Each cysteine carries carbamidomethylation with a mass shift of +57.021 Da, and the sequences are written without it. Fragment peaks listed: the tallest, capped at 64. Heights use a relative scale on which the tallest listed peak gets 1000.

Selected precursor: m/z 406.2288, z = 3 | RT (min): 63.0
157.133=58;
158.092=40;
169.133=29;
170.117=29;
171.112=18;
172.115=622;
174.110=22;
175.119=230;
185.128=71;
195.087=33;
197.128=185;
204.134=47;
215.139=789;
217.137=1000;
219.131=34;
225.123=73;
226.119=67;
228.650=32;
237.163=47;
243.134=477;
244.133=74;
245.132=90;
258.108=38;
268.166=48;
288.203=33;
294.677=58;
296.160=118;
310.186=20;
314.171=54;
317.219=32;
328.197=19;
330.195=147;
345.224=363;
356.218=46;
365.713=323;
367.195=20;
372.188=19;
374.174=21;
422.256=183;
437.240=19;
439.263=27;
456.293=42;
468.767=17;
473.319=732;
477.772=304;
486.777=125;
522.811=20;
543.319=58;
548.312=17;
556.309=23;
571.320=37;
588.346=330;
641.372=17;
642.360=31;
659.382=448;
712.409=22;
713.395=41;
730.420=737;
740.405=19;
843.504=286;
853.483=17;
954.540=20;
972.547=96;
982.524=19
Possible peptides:
  MIELAADKGIR	firm
Modified residues: none
Molecular formula: C52H93N15O16S
Calculated mass: 1215.6645 Da
Matched intensity: 84%
Bond coverage: 10 of 10
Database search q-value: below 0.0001
Protein's organism: Ruegeria pomeroyi
Observed mass: 1215.665 Da
Assignments: 157.133 (internal LA-CO) | 158.092 (y1-NH3) | 171.112 (internal GI) | 175.119 (y1) | 185.128 (internal LA) | 215.139 (internal IE-CO) | 217.137 (a2) | 225.123 (internal IE-H2O) | 228.650 (y4-NH3++) | 237.163 (y4++) | 243.134 (internal IE) | 245.132 (b2) | 258.108 (internal AAD) | 288.203 (y2) | 294.677 (y5++) | 296.160 (internal ELA-H2O) | 314.171 (internal ELA) | 328.197 (y3-NH3) | 330.195 (y6++) | 345.224 (y3) | 356.218 (internal IEL) | 365.713 (y7++) | 372.188 (internal ADKG) | 374.174 (b3) | 422.256 (y8++) | 456.293 (y4-NH3) | 473.319 (y4) | 477.772 (y9-H2O++) | 486.777 (y9++) | 543.319 (y10++) | 571.320 (y5-NH3) | 588.346 (y5) | 641.372 (y6-H2O) | 642.360 (y6-NH3) | 659.382 (y6) | 712.409 (y7-H2O) | 713.395 (y7-NH3) | 730.420 (y7) | 843.504 (y8) | 954.540 (y9-H2O) | 972.547 (y9)

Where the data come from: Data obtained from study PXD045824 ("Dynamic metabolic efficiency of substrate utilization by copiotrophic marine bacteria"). The study's record names Alteromonas macleodii and Ruegeria pomeroyi DSS-3. Sample details: strain: DSS-3; material: cells; medium: glucose + acetate. Digestion enzyme: trypsin. Mass spectrometer used: Orbitrap Fusion.